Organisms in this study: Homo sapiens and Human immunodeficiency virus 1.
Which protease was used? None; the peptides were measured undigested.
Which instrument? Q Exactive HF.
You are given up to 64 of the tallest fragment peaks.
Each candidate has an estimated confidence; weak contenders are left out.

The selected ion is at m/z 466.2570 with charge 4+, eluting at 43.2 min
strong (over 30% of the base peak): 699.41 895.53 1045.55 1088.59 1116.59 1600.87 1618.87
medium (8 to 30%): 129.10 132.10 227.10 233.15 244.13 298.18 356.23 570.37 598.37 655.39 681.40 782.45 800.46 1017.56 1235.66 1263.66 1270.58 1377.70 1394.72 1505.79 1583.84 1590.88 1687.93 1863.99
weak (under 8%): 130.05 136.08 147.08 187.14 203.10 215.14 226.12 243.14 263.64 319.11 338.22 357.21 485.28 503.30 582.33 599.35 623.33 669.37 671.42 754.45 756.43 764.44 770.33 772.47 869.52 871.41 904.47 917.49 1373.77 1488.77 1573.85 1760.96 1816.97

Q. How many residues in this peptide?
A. The peptide has 15 residues.

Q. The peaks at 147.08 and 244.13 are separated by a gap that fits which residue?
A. The gap amounts to 97.05; the matching residue is proline (P) at residue mass 97.05.

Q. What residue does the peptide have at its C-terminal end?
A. Q (glutamine).

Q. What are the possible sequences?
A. LERQFRSQAFNKLPQ
How sure: 0.99
Lower-ranked matches: none close

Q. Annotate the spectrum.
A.
- 130.05: y1-NH3
- 147.08: y1
- 215.14: a2
- 226.12: y2-H2O
- 227.10: y2-NH3
- 244.13: y2
- 356.23: internal NKL
- 357.21: y3
- 503.30: internal FNKL
- 599.35: y5
- 623.33: b10-H2O²⁺
- 917.49: b7
- 1017.56: a8
- 1045.55: b8
- 1088.59: a9
- 1116.59: b9
- 1235.66: a10
- 1263.66: b10
- 1377.70: b11
- 1488.77: b12-NH3
- 1505.79: b12
- 1590.88: a13
- 1600.87: b13-H2O
- 1618.87: b13

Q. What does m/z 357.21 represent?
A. The peak at m/z 357.21 is the ion y3, which here means the last 3 residues (LPQ), charge 1+.

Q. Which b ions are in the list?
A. b7, b8, b9, b10, b11, b12 and b13.